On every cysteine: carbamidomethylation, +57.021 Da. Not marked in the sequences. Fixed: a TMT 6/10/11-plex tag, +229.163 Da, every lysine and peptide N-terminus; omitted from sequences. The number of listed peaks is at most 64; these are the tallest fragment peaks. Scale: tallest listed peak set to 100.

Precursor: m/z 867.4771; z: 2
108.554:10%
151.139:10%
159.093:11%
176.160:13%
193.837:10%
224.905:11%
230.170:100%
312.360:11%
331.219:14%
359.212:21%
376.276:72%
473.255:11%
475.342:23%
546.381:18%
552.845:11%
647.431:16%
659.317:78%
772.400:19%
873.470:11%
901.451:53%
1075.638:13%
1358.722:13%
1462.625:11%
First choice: ENADLEWTAVK
Match confidence: 99%
Chemical formula: C72[13C]8H126N16[15N]2O24; Theoretical neutral mass: 1732.9401 Da; Explained intensity: 83%; Cleavages seen: 9 of 10; Order not shown by the fragments: A3-D4
Matched peaks:
* 159.09 = immonium W
* 230.17 = intact tag
* 331.22 = a1
* 359.21 = b1
* 376.28 = y1
* 473.26 = b2
* 475.34 = y2
* 546.38 = y3
* 647.43 = y4
* 659.32 = b4
* 772.40 = b5
* 901.45 = b6
* 1075.64 = y7
* 1358.72 = y10-NH3

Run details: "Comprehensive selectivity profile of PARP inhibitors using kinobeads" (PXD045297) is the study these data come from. The sample is from Homo sapiens. The sample: material: lysate mix of HEK293, K-562, HepG2 cells and placenta; method: kinobeads pull-down, TMT labelled. For digestion, trypsin was used.